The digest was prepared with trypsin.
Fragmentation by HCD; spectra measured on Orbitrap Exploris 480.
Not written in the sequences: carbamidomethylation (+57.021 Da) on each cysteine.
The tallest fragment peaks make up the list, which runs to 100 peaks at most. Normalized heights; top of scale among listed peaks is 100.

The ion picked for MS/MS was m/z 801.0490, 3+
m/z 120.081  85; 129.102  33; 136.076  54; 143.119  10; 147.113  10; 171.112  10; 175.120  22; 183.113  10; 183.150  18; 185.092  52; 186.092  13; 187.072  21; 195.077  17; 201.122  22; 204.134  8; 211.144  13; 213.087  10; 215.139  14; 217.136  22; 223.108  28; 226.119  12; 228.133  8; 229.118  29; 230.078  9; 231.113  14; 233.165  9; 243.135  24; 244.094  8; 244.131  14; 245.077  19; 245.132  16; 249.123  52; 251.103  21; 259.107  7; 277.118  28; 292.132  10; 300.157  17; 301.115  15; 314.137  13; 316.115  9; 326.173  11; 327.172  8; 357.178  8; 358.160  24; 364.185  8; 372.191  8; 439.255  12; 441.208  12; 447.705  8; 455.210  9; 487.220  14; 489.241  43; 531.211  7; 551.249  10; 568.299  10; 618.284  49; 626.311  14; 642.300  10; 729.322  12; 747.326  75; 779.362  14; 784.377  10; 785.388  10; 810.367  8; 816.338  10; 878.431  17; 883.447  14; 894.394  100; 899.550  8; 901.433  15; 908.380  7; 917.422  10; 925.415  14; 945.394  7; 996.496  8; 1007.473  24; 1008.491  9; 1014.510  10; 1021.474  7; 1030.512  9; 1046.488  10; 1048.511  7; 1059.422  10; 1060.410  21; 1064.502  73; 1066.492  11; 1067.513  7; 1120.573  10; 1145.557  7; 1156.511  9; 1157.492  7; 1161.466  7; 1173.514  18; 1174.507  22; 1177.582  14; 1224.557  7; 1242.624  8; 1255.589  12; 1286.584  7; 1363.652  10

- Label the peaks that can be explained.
  y1 (175.120); y4 (489.241); y5 (618.284); y6 (747.326); y7 (894.394); y7++ (447.705); y8 (1007.473); y9 (1064.502); y10 (1177.582); y12 (1363.652); b2 (251.103); b3 (364.185); b8 (925.415); b11 (1224.557); y6-H2O (729.322); y9-H2O (1046.488); y19-NH3++ (1067.513); b8-NH3 (908.380); b9-NH3 (1021.474); a2 (223.108); int(IGE) (300.157); int(QGD) (301.115); int(EEG) (316.115); int(GELG) (357.178); imm. F (120.081); imm. Y (136.076)

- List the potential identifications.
  SYLNQGDFIGELGLFEEGQER, 99%